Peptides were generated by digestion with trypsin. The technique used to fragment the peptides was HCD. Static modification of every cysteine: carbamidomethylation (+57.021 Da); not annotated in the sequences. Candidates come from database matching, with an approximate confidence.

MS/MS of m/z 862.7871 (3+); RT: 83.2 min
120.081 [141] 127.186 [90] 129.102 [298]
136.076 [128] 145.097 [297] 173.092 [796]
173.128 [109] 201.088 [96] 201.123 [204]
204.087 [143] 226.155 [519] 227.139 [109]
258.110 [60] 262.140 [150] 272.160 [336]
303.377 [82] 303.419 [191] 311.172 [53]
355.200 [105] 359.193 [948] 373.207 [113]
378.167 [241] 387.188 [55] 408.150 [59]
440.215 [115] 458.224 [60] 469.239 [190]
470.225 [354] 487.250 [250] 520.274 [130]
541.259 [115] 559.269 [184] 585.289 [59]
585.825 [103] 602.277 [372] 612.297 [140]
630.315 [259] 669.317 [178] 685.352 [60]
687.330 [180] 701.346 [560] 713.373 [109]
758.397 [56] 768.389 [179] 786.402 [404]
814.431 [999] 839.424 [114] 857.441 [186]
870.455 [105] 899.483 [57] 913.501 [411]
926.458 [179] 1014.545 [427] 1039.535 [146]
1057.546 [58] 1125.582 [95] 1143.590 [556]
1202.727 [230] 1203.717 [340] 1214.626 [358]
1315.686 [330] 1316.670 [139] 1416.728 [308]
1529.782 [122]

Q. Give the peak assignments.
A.
262.14 → y2+
359.19 → y3+
487.25 → y4+
602.28 → y5+
701.35 → y6+
814.43 → y7+
913.50 → y8+
1014.55 → y9+
1143.59 → y10+
1214.63 → y11+
1315.69 → y12+
1416.73 → y13+
173.09 → b2+
272.16 → b3+
373.21 → b4+
559.27 → b6+
630.32 → b7+
687.33 → b8+
786.40 → b9+
857.44 → b10+
1057.55 → b12+
469.24 → y4-H2O+
1125.58 → y10-H2O+
355.20 → b4-H2O+
470.23 → b5-H2O+
541.26 → b6-H2O+
612.30 → b7-H2O+
669.32 → b8-H2O+
768.39 → b9-H2O+
839.42 → b10-H2O+
926.46 → b11-H2O+
1039.54 → b12-H2O+
145.10 → a2+
173.13 → int VT-CO
201.09 → int AE
201.12 → int VT
226.16 → int PK
258.11 → int DAA
387.19 → int AVTD
440.22 → int VDQP

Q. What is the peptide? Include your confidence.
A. TAVTDAAGVASLLTTAETVIVDQPKD (prob. 0.99)

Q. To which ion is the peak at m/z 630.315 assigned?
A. m/z 630.315 is identified as b7+, representing the first 7 residues (TAVTDAA), charge 1+.

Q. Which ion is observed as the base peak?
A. m/z 814.431 = y7+; the last 7 residues (IVDQPKD), charge 1+.